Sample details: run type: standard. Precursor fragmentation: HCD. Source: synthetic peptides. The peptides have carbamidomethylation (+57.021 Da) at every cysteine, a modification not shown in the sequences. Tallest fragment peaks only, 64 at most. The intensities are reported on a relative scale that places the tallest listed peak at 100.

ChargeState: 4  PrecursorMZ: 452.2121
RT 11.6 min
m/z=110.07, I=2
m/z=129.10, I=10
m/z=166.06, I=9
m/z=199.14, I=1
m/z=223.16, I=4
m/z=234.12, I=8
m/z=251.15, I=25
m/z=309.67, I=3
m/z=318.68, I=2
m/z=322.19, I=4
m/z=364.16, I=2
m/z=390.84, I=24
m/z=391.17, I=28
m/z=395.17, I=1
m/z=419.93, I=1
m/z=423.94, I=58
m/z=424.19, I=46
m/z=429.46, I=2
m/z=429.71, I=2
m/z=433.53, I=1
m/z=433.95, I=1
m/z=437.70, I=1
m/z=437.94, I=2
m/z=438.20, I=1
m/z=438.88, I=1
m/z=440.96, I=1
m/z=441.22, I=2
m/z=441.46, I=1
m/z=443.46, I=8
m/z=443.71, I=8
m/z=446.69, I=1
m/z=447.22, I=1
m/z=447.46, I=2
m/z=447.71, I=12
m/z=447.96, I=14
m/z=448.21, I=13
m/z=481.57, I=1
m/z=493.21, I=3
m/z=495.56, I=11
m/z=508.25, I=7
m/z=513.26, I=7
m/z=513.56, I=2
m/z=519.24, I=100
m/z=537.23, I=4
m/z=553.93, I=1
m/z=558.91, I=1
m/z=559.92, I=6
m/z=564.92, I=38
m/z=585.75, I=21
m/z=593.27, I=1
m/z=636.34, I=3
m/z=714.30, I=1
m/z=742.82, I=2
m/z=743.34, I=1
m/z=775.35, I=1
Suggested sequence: IHAGEKPYECKECGK - very strong
Molecular formula: C76H120N22O25S2
Calculated mass: 1804.8236 Da
Precursor error: -2.4 ppm
Share of listed intensity explained: 87%
Backbone bonds with an ion: 10 of 14
Observed mass: 1804.819 Da
Ion assignments: imm. H (110.07), y1-18 (129.10), a2 (223.16), b2 (251.15), b6-18^2 (309.67), b6^2 (318.68), b3 (322.19), y3 (364.16), y9^3 (390.84), y6^2 (391.17), int HAGE (395.17), y14^4 (423.94), y14^4 13C (424.19), y7-18^2 (446.69), p-18^4 (447.71), p-17^4 (447.96), p-17^4 13C (448.21), b12^3 (481.57), y4 (493.21), y12^3 (495.56), b5 (508.25), b9^2 (513.26), y13^3 (519.24), y8^2 (537.23), y14^3 (564.92), y9^2 (585.75), b10^2 (593.27), b6 (636.34), y12^2 (742.82)